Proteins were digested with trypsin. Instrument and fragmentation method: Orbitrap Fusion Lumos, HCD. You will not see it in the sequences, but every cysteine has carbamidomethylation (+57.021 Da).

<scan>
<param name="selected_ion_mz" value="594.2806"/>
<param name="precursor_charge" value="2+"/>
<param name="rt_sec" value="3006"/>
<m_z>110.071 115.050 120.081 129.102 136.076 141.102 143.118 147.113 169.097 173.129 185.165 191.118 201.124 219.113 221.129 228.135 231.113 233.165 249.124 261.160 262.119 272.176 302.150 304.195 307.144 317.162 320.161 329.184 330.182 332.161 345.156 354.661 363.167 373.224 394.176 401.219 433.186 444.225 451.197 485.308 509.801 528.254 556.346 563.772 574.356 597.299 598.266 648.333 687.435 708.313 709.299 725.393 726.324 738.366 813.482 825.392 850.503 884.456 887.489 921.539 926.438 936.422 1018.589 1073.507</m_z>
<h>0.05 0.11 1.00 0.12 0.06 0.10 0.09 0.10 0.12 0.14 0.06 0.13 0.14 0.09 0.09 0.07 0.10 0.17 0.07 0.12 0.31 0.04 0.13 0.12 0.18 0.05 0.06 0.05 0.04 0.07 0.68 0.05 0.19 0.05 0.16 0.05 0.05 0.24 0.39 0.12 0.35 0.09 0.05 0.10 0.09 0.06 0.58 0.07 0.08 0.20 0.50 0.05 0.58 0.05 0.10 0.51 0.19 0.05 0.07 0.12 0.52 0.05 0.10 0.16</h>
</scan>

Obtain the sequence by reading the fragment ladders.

The neutral mass of the precursor (m/z 594.2806, 2+) is 1186.547 Da.

Reading the y ions from the C-terminus, with water plus a proton (19.018) as the start:
y1 147.113: +128.095 = K
y2 307.144: +160.031 = C(+57.02)
y3 394.176: +87.032 = S
y4 451.197: +57.021 = G
y5 598.266: +147.069 = F
y6 726.324: +128.058 = Q
y7 825.392: +99.068 = V
y8 926.438: +101.046 = T
y9 1073.507: +147.069 = F
MH+ exceeds the last y ion by 114.05, corresponding to perhaps N, or G + G

Reading from the N-terminal end, the b series starts at a proton (1.007):
b 115.050: +114.043 = perhaps N, or G + G
b 262.119: +147.069 = F
b 363.167: +101.048 = T

Combined: <gap 114.043>FTVQFGSCK. These steps give only the mass of each gap.

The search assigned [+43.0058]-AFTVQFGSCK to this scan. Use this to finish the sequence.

The gap of 114.043 is [+43.0058]-A, calculated 114.043.
Peptide mass: 1186.544 Da (calculated).

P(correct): 90%
Annotation:
  115.05 b1
  120.08 imm. F
  129.10 y1-H2O
  147.11 y1
  173.13 int(TV-CO)
  201.12 int(TV)
  221.13 int(FT-CO)
  228.14 int(VQ)
  231.11 int(FT-H2O)
  249.12 int(FT)
  262.12 b2
  307.14 y2
  329.18 int(TVQ)
  345.16 b3-H2O
  354.66 y6-H2O²⁺
  363.17 b3
  394.18 y3
  433.19 y4-H2O
  444.23 b4-H2O
  451.20 y4
  528.25 y9-H2O²⁺
  598.27 y5
  708.31 y6-H2O
  709.30 y6-NH3
  726.32 y6
  825.39 y7
  926.44 y8
  1073.51 y9